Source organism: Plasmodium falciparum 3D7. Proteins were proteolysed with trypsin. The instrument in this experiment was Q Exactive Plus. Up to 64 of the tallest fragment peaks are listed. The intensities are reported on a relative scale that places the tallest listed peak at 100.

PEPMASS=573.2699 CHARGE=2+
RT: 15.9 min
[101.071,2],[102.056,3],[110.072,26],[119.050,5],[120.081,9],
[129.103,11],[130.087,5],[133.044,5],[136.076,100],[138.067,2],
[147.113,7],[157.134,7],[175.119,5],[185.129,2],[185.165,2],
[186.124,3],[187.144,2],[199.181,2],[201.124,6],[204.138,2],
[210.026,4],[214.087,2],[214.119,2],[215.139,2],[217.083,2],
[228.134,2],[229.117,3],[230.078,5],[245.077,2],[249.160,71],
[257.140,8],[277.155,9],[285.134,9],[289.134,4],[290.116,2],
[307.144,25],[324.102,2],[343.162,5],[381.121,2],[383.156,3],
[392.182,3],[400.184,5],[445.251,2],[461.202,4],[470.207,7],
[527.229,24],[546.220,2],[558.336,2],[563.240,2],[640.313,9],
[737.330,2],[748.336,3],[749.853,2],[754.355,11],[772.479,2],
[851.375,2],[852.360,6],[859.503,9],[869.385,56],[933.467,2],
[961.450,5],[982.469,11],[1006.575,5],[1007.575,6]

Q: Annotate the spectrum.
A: y1-18 (129.103), y1-17 (130.087), immonium C(cam) (133.044), immonium Y (136.076), y1 (147.113), int. ID-28 (201.124), int. NL (228.134), int. ID (229.117), int. DN (230.078), a2 (249.160), b2 (277.155), y2-18 (289.134), y2-17 (290.116), y2 (307.144), int. YC[+57.0215] (324.102), int. IDN (343.162), int. GYC[+57.0215] (381.121), b3 (392.182), int. DNLG (400.184), y3 (470.207), y4 (527.229), y5 (640.313), y6-17 (737.330), y6 (754.355), y7-18 (851.375), y7-17 (852.360), y7 (869.385), y8 (982.469)

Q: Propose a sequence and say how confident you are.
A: YIDNLGYC[+57.0215]K
ID confidence: firm
Alternative assignments: none close

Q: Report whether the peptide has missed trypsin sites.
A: There are none.